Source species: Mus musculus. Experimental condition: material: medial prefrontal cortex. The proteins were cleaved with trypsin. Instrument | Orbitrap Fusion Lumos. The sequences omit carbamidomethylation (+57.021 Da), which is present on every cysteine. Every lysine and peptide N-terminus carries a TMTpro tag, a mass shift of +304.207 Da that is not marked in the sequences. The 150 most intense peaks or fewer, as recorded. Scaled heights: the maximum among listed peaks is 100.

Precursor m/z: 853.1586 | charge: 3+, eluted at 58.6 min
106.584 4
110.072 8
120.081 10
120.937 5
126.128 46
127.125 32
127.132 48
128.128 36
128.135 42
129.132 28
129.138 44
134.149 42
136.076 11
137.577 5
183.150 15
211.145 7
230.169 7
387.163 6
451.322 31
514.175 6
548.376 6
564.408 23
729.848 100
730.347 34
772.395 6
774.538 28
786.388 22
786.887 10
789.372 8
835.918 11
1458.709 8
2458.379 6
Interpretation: EDRFQEFSDIVIPLIK
Estimated confidence: strong, 90%
Calculated mass: 2556.4449 Da
Error: +3.6 ppm
Organism: Mus musculus
Measured neutral mass: 2556.454 Da
Assignments: 451.32 (y1), 564.41 (y2), 774.54 (y4), 1458.71 (b9), 729.85 (b9 2+), 786.39 (b10 2+), 835.92 (b11 2+), 183.15 (internal IP-CO), 211.15 (internal IP), 120.08 (imm(F)), 126.13 (reporter), 127.13 (reporter), 127.13 (reporter), 128.13 (reporter), 128.14 (reporter), 129.13 (reporter), 129.14 (reporter), 134.15 (reporter), 730.35 (b9 2+ isotope), 786.89 (b10 2+ isotope)